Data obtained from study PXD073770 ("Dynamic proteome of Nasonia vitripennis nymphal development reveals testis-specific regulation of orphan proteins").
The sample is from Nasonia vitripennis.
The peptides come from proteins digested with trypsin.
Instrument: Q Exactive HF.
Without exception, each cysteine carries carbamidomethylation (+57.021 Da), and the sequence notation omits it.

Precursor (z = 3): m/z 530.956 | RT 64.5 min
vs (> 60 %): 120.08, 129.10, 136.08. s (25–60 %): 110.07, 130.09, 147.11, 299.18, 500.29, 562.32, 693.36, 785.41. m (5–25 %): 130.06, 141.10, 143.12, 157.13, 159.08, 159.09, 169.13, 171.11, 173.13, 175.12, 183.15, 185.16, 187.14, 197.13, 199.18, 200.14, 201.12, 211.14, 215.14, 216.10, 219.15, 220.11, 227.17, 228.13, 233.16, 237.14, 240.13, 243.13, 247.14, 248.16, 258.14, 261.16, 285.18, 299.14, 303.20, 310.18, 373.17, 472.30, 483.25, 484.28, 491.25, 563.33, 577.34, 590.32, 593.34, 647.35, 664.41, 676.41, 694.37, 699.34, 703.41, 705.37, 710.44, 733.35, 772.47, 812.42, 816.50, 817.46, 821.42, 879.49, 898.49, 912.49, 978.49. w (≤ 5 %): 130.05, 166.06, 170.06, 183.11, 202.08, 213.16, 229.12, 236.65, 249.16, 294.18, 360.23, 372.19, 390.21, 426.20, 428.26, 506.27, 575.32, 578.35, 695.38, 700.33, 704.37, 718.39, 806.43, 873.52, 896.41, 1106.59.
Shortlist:
- KLSNGIGDLMSNITK (confidence 0.90)
Modifications: none
Molecular formula: C67H119N19O23S
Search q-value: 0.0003
Protein: Ubiquitin carboxyl-terminal hydrolase (100123526, A0A7M7LMN9)
Protein positions: 677-691
Fragment assignments: 129.10 is y1-H2O; 130.09 is y1-NH3; 147.11 is y1; 248.16 is y2; 483.25 is b5-NH3; 562.32 is y5; 693.36 is y6; 785.41 is b8; 806.43 is y7; 898.49 is b9; 978.49 is y9